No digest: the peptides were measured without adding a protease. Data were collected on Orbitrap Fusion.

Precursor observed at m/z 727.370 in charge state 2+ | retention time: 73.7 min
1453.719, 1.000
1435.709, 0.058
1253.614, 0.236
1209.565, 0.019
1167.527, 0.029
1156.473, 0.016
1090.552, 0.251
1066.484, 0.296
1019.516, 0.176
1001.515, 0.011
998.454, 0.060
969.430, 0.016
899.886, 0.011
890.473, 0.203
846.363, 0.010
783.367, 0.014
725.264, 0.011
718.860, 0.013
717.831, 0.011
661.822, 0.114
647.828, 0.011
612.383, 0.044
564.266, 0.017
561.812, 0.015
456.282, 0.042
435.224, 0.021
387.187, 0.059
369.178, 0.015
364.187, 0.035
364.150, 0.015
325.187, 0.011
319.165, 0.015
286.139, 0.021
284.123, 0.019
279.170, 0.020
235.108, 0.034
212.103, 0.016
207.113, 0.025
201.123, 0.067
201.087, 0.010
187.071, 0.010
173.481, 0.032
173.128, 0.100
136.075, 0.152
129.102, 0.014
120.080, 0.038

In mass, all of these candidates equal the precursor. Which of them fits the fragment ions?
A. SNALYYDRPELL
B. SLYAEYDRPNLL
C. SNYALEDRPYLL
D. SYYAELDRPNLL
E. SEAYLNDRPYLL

Answer: B

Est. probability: 99%
Ions assigned:
mz,ion
456.282,y4
612.383,y5 +R
890.473,y7 +YD
1019.516,y8 +E
1090.552,y9 +A
1253.614,y10 +Y
201.123,b2 +SL
364.187,b3 +Y
435.224,b4 +A
564.266,b5 +E
998.454,b8 +YDR
661.822,b11 2+ +PNL
173.128,a2
718.860,parent-NH3 2+
201.087,internal AE
207.113,internal YA-CO
212.103,internal PN
235.108,internal YA
325.187,internal PNL
364.150,internal YAE
136.075,imm(Y)